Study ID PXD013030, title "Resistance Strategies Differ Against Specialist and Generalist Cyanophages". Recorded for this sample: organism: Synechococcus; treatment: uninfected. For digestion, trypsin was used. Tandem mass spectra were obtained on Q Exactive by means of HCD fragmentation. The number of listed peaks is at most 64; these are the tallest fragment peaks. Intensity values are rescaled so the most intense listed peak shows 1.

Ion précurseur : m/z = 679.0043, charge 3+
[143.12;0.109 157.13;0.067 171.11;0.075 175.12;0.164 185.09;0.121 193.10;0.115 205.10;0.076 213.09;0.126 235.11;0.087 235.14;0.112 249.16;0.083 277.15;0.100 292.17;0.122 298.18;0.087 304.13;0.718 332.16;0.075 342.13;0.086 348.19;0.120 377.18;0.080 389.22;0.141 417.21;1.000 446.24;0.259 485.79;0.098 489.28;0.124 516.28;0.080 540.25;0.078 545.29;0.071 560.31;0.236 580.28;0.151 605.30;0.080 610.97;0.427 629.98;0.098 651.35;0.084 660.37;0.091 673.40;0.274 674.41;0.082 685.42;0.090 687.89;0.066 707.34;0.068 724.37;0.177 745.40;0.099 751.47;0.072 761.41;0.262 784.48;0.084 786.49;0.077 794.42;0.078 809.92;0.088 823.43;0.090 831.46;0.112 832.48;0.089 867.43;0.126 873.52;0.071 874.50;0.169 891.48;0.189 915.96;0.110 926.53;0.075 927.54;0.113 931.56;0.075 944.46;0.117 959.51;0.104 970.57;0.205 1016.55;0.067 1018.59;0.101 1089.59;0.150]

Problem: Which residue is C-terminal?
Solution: That is arginine (R).

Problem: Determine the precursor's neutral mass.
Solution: Multiplying (m/z − 1.00728) by 3 gives a neutral mass of 2033.991 Da.

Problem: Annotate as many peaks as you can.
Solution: y1 = 175.12, b2 = 205.10, y16+++ = 610.97, y17+++ = 629.98, y5 = 660.37, y12++ = 687.89, y13++ = 745.40, y6 = 761.41, y14++ = 809.92, y15++ = 867.43, y7 = 874.50, y16++ = 915.96, y17++ = 944.46, y9 = 1089.59

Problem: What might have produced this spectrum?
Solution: FGPDEDTAISQLTDELKR [very strong, 99%]